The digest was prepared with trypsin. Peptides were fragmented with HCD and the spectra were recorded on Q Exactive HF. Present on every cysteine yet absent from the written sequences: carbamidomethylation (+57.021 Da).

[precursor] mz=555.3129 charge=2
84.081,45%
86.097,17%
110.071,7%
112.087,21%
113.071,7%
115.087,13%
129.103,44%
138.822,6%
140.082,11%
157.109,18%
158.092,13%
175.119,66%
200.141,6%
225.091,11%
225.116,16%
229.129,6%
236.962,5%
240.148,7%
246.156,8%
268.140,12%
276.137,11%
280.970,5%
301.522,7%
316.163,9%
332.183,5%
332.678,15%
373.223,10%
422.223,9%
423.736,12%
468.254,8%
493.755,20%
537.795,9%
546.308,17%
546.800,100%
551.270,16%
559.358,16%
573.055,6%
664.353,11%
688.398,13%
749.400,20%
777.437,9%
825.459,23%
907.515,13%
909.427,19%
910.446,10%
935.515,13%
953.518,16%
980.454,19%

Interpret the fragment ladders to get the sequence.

The precursor ion (m/z 555.3129, charge 2+) has a neutral mass of 1108.611 Da.

y ladder as read from the C-terminus, with water plus a proton (19.018) as the base:
y1 175.119: +156.101 = R
y2 246.156: +71.037 = A
y? 559.358: +313.202 = a stretch that the mass alone does not identify
y? 688.398: +129.040 = E
y? 825.459: +137.061 = H
y? 953.518: +128.059 = Q
Difference between MH+ and the last y ion: 156.10 = R

Stepping through the b ions from the N-terminus, beginning from a proton (1.007):
b? 422.223: +421.216 = a stretch that the mass alone does not identify
b? 551.270: +129.047 = E
b? 664.353: +113.083 = L/I
b? 777.437: +113.084 = L/I
b? 935.515: +158.078 = a gap that fits A + S, or G + T (order open)
What is left from the last b ion to MH+ less water: 156.09 = R

Across the two ladders, b 777.437 to the complement of y 246.156: 87.03 = S

Peptide matched to the spectrum: RQHELLSAR, computed mass 1108.610 Da. The masses do not tell L from I, so that choice is not read from the ladders.

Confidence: near certain
Identified fragments:
mz,ion
86.097,Imm-L/I
110.071,Imm-H
112.087,Imm-R-NH3
157.109,y1-H2O
158.092,y1-NH3
175.119,y1
229.129,y2-NH3
246.156,y2
268.140,b2-NH3
276.137,b4++
316.163,y3-NH3
332.678,b5++
422.223,b3
423.736,b7-H2O++
468.254,b8++
546.308,parent-H2O++
546.800,parent-NH3++
551.270,b4
559.358,y5
664.353,b5
688.398,y6
777.437,b6
825.459,y7
907.515,a8
935.515,b8
953.518,y8